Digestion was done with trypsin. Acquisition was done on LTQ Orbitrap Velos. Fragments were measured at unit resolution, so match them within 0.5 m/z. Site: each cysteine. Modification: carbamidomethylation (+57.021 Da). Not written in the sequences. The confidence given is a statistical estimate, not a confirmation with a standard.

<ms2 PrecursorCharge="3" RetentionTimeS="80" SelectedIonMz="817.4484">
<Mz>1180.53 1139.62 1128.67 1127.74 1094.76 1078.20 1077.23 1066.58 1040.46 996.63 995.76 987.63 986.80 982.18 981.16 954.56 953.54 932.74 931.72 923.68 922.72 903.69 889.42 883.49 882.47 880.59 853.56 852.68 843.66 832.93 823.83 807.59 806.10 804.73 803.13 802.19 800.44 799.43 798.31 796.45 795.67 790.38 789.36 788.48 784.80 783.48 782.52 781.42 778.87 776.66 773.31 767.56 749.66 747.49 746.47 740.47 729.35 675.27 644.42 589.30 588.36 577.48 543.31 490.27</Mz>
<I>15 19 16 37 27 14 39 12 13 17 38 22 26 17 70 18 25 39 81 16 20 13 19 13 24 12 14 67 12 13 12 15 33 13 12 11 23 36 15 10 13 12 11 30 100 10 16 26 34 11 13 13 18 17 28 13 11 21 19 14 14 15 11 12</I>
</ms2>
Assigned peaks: b15++ or y22+++ at 784.80 | y18++ at 931.72 | y16++ at 852.68 | y20++ at 1077.23 | y19++ at 995.76 | y21++ at 1127.74 | y7 at 781.42 | y9 at 953.54 | y8 at 882.47 | y6 at 644.42 | b14++ at 749.66 | y7 13C at 782.52 | y11 at 1180.53 | y8 13C at 883.49 | y10 at 1066.58 | y5 at 543.31 | b7-H2O at 729.35
Candidate peptides:
1) VPTYQGTPITLVNLATHTSALPR - confident
Mods: none | Chemical formula: C110H180N30O33 | Calculated mass: 2449.3329 Da | Mass error: -3.9 ppm | Explained intensity: 39% | Backbone bonds with an ion: 12 of 22 | Stretches of unproven order: V1-P2, G6-T7, P8-V12, S19-R23